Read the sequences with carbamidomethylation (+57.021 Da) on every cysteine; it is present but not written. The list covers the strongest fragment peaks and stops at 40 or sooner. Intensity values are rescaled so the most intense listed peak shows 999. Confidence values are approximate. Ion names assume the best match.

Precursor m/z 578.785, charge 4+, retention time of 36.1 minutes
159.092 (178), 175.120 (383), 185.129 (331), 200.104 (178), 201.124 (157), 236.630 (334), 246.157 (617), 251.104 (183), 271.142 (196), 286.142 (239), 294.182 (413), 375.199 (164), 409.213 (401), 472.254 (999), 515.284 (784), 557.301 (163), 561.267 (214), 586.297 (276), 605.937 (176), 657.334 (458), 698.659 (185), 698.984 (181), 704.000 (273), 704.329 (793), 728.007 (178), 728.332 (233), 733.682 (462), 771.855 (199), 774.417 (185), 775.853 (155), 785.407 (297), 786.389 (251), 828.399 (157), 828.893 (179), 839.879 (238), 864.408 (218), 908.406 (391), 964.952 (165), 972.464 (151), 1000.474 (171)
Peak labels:
  175.120 y1
  246.157 y2
  375.199 y3
  472.254 y4
  236.630 y4^2
  657.334 y6
  771.855 b15^2
  828.399 b16^2
  828.893 b16^2+i
Candidates:
- SSPVN[Deamidated]NHHSPGQTPTLGQPEAR: 0.40
- SSPVNN[Deamidated]HHSPGQTPTLGQPEAR: 0.40
- SSPVNNHHSPGQ[Deamidated]TPTLGQPEAR: 0.10
The fragments leave the site open.
Precursor neutral mass: 2311.111 Da

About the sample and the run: Sample organism: Homo sapiens. Experimental condition: strain: HEK293T; material: cells; genotype: overexpression of Flag-tagged human RIPK1; treatment: anti-Flag pull-down of Flag-RIPK1; extract: anti-Flag immunoprecipitate, in-gel tryptic digest. The protease used was trypsin. Acquisition details: instrument Orbitrap Fusion, fragmentation HCD.